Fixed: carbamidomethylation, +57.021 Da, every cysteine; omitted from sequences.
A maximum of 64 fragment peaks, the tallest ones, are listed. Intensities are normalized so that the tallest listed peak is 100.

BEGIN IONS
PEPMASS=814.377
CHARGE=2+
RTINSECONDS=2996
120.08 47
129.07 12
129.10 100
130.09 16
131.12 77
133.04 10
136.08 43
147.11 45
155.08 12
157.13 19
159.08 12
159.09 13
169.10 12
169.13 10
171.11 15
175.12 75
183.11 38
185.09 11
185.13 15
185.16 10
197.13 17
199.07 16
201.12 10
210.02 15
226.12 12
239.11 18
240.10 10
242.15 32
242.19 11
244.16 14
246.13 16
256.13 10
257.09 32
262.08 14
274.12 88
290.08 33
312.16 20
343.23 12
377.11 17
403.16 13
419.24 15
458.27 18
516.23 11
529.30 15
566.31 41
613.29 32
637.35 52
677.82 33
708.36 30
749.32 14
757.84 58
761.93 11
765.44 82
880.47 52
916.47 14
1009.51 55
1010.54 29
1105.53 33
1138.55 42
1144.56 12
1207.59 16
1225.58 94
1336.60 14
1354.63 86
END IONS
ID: LCESEEDKAFMLR 99%
PTMs: only the fixed ones
Calculated mass: 1626.7382 Da
Order not shown by the fragments: M11-L12
Peak identities: 175.12 y1; 419.24 y3; 566.31 y4; 637.35 y5; 765.44 y6; 880.47 y7; 1009.51 y8; 1138.55 y9; 1225.58 y10; 613.29 y10++; 1354.63 y11; 677.82 y11++; 757.84 y12++; 274.12 b2; 403.16 b3; 1207.59 y10-H2O; 749.32 y12-NH3++; 246.13 a2; 262.08 internal CE-CO; 290.08 internal CE; 377.11 internal CES; 120.08 imm(F); 133.04 imm(C(cam))

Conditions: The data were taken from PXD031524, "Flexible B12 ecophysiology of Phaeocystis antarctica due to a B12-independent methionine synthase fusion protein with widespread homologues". The sample material stems from Phaeocystis antarctica. Digest: trypsin. The instrument in this experiment was Q Exactive.